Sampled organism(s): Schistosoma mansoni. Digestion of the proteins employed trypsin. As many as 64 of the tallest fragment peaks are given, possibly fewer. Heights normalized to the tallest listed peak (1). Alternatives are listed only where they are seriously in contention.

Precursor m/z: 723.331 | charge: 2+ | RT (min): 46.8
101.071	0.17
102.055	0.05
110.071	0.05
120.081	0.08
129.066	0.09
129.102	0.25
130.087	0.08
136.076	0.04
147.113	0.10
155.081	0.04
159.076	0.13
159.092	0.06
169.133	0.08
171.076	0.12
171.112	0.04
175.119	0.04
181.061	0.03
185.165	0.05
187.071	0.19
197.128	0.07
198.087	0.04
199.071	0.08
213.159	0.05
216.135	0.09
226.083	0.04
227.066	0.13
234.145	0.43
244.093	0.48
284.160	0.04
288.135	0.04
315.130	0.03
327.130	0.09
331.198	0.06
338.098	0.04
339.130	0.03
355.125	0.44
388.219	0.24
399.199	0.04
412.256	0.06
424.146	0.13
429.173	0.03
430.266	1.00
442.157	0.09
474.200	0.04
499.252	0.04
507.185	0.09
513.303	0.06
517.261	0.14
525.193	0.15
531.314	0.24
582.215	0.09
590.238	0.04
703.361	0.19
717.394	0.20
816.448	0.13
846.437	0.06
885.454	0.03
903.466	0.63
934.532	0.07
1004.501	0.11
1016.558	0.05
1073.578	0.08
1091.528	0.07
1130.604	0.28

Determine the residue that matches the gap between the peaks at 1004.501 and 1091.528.
The two peaks differ by 87.027; this matches serine (S), residue mass 87.032.

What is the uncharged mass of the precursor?
1444.647 Da [(m/z − 1.00728) × 2].

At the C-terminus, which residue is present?
Lysine [K].

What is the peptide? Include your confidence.
[-17.0265]-QDQSTGEWTPVSK
Probability: 99%
Competing matches: none

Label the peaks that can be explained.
{"101.071": "imm. Q", "102.055": "imm. E", "129.102": "y1-H2O", "130.087": "y1-NH3", "147.113": "y1", "159.076": "internal TG", "159.092": "imm. W", "169.133": "internal PV-CO", "197.128": "internal PV", "199.071": "a2", "216.135": "y2-H2O", "227.066": "b2", "234.145": "y2", "284.160": "internal PVS", "288.135": "internal WT", "327.130": "a3", "338.098": "b3-NH3", "355.125": "b3", "412.256": "y4-H2O", "424.146": "b4-H2O", "430.266": "y4", "442.157": "b4", "474.200": "internal TGEW", "513.303": "y5-H2O", "525.193": "b5-H2O", "531.314": "y5", "582.215": "b6-H2O", "717.394": "y6", "846.437": "y7", "885.454": "y8-H2O", "1004.501": "y9", "1091.528": "y10"}
Probably co-isolated: DAGAGGLSLSVEGPSK [z=2] - b2 187.071, b3 244.093, b4 315.130, y3 331.198, y4 388.219, b6 429.173, y5 517.261, y7 703.361, y8 816.448, y10 1016.558, y11 1073.578, y12 1130.604